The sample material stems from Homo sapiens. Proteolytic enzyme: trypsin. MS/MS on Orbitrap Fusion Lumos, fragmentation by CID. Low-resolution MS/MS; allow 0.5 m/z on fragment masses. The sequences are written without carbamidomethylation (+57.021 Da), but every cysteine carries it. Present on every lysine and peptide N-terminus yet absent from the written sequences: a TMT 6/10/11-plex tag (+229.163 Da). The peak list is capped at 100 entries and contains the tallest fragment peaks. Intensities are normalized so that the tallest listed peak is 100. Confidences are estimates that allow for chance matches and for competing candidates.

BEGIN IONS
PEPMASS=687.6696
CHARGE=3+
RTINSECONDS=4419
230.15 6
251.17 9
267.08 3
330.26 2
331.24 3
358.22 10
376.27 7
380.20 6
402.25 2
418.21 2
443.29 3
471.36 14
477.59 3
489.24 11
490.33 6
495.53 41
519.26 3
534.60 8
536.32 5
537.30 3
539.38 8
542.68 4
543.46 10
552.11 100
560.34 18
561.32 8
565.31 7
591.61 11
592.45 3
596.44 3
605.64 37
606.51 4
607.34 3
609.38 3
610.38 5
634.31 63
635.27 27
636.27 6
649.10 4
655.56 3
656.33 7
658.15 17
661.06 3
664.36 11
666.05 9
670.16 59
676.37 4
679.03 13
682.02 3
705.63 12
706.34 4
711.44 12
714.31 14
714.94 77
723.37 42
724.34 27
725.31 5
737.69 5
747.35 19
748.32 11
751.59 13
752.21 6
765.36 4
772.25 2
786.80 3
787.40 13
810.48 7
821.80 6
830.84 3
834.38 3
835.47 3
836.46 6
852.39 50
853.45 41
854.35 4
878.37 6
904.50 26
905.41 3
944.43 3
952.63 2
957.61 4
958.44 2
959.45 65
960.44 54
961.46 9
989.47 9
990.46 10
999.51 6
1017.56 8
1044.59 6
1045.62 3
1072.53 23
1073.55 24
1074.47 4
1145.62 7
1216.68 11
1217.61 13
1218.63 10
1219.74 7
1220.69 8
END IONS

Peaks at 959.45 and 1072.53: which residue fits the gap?
The difference is 113.08, which corresponds to leucine or isoleucine (L/I), residue mass 113.08.

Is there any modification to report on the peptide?
No, nothing to report.

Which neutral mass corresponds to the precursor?
2059.987 Da, i.e. (m/z − 1.00728) × 3.

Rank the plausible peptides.
CEDLPDLHEYASINR (prob. 0.99)

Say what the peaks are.
y3 402.25, y4 489.24, y8^2 495.53, b2 519.26, y9^2 552.11, y5 560.34, y5 M+1 561.32, b8^2 605.64, y10^2 609.38, b3 634.31, b3 M+1 635.27, y11^2 658.15, b9^2 670.16, y12^2 714.31, y6 723.37, b4 747.35, b4 M+1 748.32, b10^2 751.59, y14^2 836.46, y7 852.39, b6 959.45, y8 989.47, b7 1072.53, y10 1217.61, y10 M+1 1218.63